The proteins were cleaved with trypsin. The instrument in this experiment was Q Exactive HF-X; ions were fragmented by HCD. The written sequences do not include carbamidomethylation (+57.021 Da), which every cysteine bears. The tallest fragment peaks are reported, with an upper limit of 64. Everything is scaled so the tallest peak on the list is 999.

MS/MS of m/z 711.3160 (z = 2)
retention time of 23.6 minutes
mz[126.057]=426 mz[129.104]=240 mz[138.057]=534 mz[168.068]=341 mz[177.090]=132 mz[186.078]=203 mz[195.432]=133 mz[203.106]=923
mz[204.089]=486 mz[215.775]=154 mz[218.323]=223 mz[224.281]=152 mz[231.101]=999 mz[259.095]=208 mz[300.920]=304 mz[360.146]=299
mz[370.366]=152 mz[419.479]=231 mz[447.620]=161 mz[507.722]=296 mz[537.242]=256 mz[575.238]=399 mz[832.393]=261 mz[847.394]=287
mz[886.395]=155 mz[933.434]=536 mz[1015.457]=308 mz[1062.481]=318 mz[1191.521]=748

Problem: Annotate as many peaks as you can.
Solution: 177.090 is y2 +SA | 575.238 is y6 | 832.393 is y8 +TR | 933.434 is y9 +T | 1062.481 is y10 +E | 1191.521 is y11 +E | 231.101 is b2 +TE | 360.146 is b3 +E | 847.394 is b7 | 203.106 is a2 | 259.095 is EE internal

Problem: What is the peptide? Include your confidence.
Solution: {"TEEETTRPADDSA": "high, 99%"}

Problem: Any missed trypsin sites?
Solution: None.